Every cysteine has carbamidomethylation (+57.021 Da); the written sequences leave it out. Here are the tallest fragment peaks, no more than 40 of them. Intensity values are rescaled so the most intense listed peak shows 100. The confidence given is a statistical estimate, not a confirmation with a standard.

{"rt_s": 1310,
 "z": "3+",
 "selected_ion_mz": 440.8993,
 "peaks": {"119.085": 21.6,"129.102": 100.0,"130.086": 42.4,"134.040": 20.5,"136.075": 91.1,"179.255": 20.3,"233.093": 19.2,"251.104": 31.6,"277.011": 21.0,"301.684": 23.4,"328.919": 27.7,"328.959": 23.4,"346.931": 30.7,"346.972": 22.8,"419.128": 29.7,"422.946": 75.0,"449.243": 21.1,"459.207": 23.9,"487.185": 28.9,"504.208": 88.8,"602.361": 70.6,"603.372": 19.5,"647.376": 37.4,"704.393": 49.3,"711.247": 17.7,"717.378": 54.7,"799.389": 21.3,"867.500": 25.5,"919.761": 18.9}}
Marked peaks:
647.38	y6
704.39	y7
504.21	b4
129.10	y1-H2O
130.09	y1-NH3
487.19	b4-NH3
Suggested sequence: KMEDLGGSEKVK
Probability correct: 0.90
Mods: none
Monoisotopic mass: 1319.6755 Da
Error: +0.4 ppm
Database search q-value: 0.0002
Protein: ABC efflux transporter ATP-binding protein (BATR1942_04980, A0ABN3Z7D6)
Position in protein: 152-163
Organism: Bacillus atrophaeus
Observed mass: 1319.676 Da
Residues whose order the peaks leave open: K1-D4, G7-K12

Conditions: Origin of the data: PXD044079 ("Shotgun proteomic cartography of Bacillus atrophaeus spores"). Material from Bacillus atrophaeus ATCC 9372 was analysed. Sample conditions: strain: ATCC 9372; material: spores; extract: SDS-PAGE single band, trypsin digest. Digestion of the proteins employed trypsin. Acquisition instrument: Q Exactive HF.